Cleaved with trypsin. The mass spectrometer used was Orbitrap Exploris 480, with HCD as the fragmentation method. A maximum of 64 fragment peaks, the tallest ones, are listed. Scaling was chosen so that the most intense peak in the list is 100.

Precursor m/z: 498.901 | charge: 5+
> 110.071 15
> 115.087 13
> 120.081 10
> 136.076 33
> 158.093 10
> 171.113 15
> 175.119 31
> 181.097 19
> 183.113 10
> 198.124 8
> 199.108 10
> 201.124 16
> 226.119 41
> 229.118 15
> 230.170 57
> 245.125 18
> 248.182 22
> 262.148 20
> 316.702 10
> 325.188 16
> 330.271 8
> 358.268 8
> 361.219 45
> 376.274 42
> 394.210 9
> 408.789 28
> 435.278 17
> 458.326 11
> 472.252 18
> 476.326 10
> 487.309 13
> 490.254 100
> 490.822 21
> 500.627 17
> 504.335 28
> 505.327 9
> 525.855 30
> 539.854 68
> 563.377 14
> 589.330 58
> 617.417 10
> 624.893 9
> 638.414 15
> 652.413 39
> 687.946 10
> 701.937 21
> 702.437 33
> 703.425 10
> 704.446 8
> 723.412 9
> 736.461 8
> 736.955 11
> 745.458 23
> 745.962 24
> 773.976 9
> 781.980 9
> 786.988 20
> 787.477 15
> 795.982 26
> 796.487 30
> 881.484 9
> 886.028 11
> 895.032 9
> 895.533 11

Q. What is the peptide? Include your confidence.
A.
#1 YTK(+229.16)K(+229.16)VPQVSTPTLVEVSR, 99%

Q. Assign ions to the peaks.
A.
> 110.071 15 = ?
> 115.087 13 = ?
> 120.081 10 = ?
> 136.076 33 = Y immonium
> 158.093 10 = y1-NH3+
> 171.113 15 = int TP-CO
> 175.119 31 = y1+
> 181.097 19 = int TP-H2O
> 183.113 10 = ?
> 198.124 8 = int PQ-CO
> 199.108 10 = int TP
> 201.124 16 = int VE-CO
> 226.119 41 = int PQ
> 229.118 15 = int VE
> 230.170 57 = tag ion
> 245.125 18 = y2-NH3+
> 248.182 22 = ?
> 262.148 20 = y2+
> 316.702 10 = ?
> 325.188 16 = int VPQ
> 330.271 8 = ?
> 358.268 8 = ?
> 361.219 45 = y3+
> 376.274 42 = ?
> 394.210 9 = ?
> 408.789 28 = ?
> 435.278 17 = b7+++
> 458.326 11 = ?
> 472.252 18 = y4-H2O+
> 476.326 10 = ?
> 487.309 13 = ?
> 490.254 100 = y4+
> 490.822 21 = ?
> 500.627 17 = ?
> 504.335 28 = ?
> 505.327 9 = ?
> 525.855 30 = ?
> 539.854 68 = b5++
> 563.377 14 = ?
> 589.330 58 = y5+
> 617.417 10 = ?
> 624.893 9 = ?
> 638.414 15 = ?
> 652.413 39 = b7++
> 687.946 10 = ?
> 701.937 21 = b8++
> 702.437 33 = b8++ 13C
> 703.425 10 = ?
> 704.446 8 = ?
> 723.412 9 = ?
> 736.461 8 = b9-H2O++
> 736.955 11 = b9-NH3++
> 745.458 23 = b9++
> 745.962 24 = b9++ 13C
> 773.976 9 = ?
> 781.980 9 = ?
> 786.988 20 = b10-H2O++
> 787.477 15 = b10-NH3++
> 795.982 26 = b10++
> 796.487 30 = b10++ 13C
> 881.484 9 = ?
> 886.028 11 = b12-H2O++
> 895.032 9 = b12++
> 895.533 11 = b12++ 13C